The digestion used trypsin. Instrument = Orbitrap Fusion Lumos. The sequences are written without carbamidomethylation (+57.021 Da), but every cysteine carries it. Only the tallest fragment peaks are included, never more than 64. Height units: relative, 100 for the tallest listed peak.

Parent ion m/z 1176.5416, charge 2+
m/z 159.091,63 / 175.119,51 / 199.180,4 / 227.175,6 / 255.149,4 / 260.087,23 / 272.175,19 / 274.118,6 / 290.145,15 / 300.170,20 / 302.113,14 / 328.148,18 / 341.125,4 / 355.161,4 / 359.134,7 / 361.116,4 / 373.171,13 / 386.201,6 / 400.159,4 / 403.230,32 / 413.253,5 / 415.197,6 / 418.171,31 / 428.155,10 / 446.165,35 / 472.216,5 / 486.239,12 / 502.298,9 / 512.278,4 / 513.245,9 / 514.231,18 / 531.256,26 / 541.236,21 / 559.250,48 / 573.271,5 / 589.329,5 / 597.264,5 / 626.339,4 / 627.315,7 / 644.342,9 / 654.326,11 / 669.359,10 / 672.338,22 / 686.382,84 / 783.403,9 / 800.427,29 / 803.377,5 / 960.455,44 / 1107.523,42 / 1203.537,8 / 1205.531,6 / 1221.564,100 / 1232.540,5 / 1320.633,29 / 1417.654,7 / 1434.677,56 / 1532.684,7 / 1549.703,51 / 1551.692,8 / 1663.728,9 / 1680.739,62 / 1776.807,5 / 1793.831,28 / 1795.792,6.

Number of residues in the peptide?
Length: 20 residues.

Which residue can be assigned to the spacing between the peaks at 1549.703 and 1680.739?
gap=131.036; residue=methionine (M); residue mass=131.040

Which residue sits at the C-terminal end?
It is arginine (R).

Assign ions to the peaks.
175.12 y1
290.15 y2
403.23 y3
502.30 y4
589.33 y5
686.38 y6
800.43 y7
960.46 y8
1107.52 y9
1221.56 y10
1320.63 y11
1434.68 y12
1549.70 y13
1680.74 y14
1793.83 y15
260.09 b3
446.17 b4
559.25 b5
672.34 b6
803.38 b7
386.20 y3-NH3
669.36 y6-NH3
783.40 y7-NH3
1417.65 y12-NH3
1532.68 y13-NH3
1663.73 y14-NH3
1776.81 y15-NH3
428.16 b4-H2O
541.24 b5-H2O
654.33 b6-H2O
418.17 a4
531.26 a5
644.34 a6
199.18 LL-CO internal
227.18 LL internal
272.18 WL-CO internal
274.12 DW-CO internal
300.17 WL internal
302.11 DW internal
359.13 GDW internal
361.12 MDN internal
413.25 WLL internal
415.20 DWL internal
472.22 GDWL internal
159.09 immonium W

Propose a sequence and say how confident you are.
1. SGDWLLMDNVNFCNPSVLDR (near certain)

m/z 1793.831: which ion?
m/z: 1793.831 | Ion: y15 | Description: the last 15 residues (LMDNVNFCNPSVLDR), charge 1+

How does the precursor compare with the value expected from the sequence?
The theoretical value, m/z 1176.5410, yields a relative error of +0.5 ppm.

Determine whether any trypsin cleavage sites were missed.
There are none.

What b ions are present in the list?
b3, b4, b5, b6 and b7.